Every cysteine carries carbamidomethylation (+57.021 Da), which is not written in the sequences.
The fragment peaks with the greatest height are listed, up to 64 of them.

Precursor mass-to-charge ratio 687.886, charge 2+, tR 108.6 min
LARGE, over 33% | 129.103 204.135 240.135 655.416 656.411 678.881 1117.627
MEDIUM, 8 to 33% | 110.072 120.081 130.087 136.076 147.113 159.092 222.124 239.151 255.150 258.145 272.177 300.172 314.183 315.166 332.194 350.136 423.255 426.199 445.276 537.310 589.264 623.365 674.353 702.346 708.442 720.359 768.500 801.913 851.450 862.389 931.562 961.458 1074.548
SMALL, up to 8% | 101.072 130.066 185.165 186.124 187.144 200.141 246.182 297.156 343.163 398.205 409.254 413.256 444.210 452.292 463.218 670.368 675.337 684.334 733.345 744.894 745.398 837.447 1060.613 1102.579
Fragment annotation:
- 147.113: y1
- 204.135: y2
- 332.194: y3
- 445.276: y4
- 655.416: y6
- 768.500: y7
- 931.562: y8
- 1060.613: y9
- 1117.627: y10
- 623.365: y11(2+)
- 258.145: b2
- 315.166: b3
- 444.210: b4
- 720.359: b6
- 129.103: y1-18
- 130.087: y1-17
- 186.124: y2-18
- 314.183: y3-18
- 240.135: b2-18
- 297.156: b3-18
- 426.199: b4-18
- 589.264: b5-18
- 702.346: b6-18
- 678.881: p-18(2+)
- 350.136: internal-GEY
- 463.218: internal-GEYL
- 101.072: Q immonium
- 136.076: Y immonium
Candidates, best first:
1) Q(deam)KGEYLPLLQGK | 0.99
PTMs: deamidation on Q1
Chemical formula: C63H103N15O19
Cleavages seen: 10 of 11
Protein match: Ornithine transcarbamylase, mitochondrial (Otc, P11725)
Measured neutral mass: 1373.757 Da

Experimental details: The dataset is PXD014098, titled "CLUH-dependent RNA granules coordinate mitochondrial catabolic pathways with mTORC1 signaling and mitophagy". In terms of species, the sample is from Mus musculus. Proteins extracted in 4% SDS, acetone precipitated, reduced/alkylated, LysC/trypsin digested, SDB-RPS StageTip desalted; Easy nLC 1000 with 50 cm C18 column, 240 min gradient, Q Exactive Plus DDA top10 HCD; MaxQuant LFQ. Experimental condition: material: primary hepatocytes; genotype: liver-specific Cluh knockout. The protein sample was treated with trypsin for digestion. Which fragmentation method? HCD.